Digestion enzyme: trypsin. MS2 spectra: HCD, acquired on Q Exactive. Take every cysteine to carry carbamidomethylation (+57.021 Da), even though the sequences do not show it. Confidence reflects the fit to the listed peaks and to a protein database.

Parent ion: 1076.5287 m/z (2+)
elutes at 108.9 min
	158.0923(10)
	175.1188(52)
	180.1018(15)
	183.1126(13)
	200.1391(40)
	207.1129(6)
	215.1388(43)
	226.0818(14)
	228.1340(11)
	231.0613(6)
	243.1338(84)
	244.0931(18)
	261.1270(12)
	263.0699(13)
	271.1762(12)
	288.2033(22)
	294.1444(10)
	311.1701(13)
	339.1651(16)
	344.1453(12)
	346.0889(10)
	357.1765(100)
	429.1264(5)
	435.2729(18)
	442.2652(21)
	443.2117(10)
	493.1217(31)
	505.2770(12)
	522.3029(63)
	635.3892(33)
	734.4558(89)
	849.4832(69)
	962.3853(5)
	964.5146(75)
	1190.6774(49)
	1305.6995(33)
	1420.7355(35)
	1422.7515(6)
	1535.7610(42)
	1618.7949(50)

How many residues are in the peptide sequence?
It has 18 residues.

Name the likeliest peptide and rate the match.
IENIM[+15.9949]DDDLIDDVISFIR [0.99]

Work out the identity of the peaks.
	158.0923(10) y1-NH3
	175.1188(52) y1
	180.1018(15) ?
	183.1126(13) ?
	200.1391(40) int NI-CO
	207.1129(6) ?
	215.1388(43) a2
	226.0818(14) int EN-H2O
	228.1340(11) int NI
	231.0613(6) int DD
	243.1338(84) b2
	244.0931(18) int EN
	261.1270(12) int IM[+15.9949]
	263.0699(13) int M[+15.9949]D
	271.1762(12) y2-NH3
	288.2033(22) y2
	294.1444(10) ?
	311.1701(13) ?
	339.1651(16) b3-H2O
	344.1453(12) int DDL
	346.0889(10) int DDD
	357.1765(100) b3
	429.1264(5) ?
	435.2729(18) y3
	442.2652(21) ?
	443.2117(10) int IDDV
	493.1217(31) int M[+15.9949]DDD
	505.2770(12) y4-NH3
	522.3029(63) y4
	635.3892(33) y5
	734.4558(89) y6
	849.4832(69) y7
	962.3853(5) b8
	964.5146(75) y8
	1190.6774(49) y10
	1305.6995(33) y11
	1420.7355(35) y12
	1422.7515(6) ?
	1535.7610(42) y13
	1618.7949(50) y14-CH4SO